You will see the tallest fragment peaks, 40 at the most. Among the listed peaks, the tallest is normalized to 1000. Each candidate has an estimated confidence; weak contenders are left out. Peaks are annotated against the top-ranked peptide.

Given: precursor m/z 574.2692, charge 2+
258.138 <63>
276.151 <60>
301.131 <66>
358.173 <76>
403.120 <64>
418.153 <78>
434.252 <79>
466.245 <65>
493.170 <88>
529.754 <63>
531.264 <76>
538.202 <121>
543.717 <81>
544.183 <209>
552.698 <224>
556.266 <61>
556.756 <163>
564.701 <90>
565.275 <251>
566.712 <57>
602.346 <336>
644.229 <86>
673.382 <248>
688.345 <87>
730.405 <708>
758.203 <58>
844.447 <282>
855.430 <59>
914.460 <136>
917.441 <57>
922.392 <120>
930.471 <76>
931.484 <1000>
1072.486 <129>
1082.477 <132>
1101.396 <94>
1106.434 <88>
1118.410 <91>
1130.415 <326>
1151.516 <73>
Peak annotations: 276.151 = y2 +EK | 602.346 = y6 | 673.382 = y7 +A | 730.405 = y8 +G | 844.447 = y9 +N | 931.484 = y10 +S | 466.245 = y10^2+ | 418.153 = b4 | 914.460 = y10-NH3 | 565.275 = precursor-H2O^2+
Interpretation: SESNGAGGLVEK
Assignment confidence: 90%
Intensity explained: 51%
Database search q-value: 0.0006
Protein: C2H2-type domain-containing protein (PDIGIT_LOCUS2222, A0A9W4U4R3)
Protein positions: 261-272
Taxon: Periconia digitata
Measured neutral mass: 1146.524 Da
Order not shown by the fragments: S1-E2, G7-V10, E11-K12

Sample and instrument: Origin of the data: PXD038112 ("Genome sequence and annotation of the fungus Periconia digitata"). The sample was obtained from Periconia digitata. Proteomic data were generated to support genome annotation of the fungus Periconia digitata, grown in several liquid media. Mycelium proteins were extracted sequentially with different buffers and analysed by LC-MS/MS. Experimental condition: strain: Y3 (CNCM I-4278); material: mycelium. Protease: trypsin. Instrument for these spectra: timsTOF Pro.